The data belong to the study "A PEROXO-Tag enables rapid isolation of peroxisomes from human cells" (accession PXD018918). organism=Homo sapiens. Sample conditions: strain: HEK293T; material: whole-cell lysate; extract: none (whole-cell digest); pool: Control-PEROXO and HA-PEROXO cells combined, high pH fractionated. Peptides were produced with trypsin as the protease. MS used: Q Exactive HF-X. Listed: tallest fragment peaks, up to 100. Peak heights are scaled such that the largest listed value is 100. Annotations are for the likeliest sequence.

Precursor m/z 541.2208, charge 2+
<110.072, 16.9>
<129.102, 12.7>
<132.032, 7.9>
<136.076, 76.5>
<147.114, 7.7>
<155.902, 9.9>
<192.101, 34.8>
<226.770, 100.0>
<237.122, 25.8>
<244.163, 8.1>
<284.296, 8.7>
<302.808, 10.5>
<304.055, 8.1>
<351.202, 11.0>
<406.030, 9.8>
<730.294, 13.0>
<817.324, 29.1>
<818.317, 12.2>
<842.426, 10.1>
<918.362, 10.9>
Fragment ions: 147.11 y1 +K | 351.20 y3 +GF | 730.29 y6 +C[+45.9877]ET | 817.32 y7 +S | 918.36 y8 +T | 129.10 y1-H2O | 237.12 a2 | 136.08 immonium Y
Sequences that fit:
1) YTSC[+45.9877]ETGFK, 0.99
Mods: methylthio (MMTS) blocking on C4 | Elemental formula: C46H68N10O16S2 | Calculated mass: 1080.4256 Da | Error: +1.3 ppm | Explained intensity: 44% | Backbone bonds with an ion: 5 of 8 | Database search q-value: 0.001 | Protein: Cytosolic purine 5'-nucleotidase (NT5C2, P49902) | Residues: 178-186 | Organism: Homo sapiens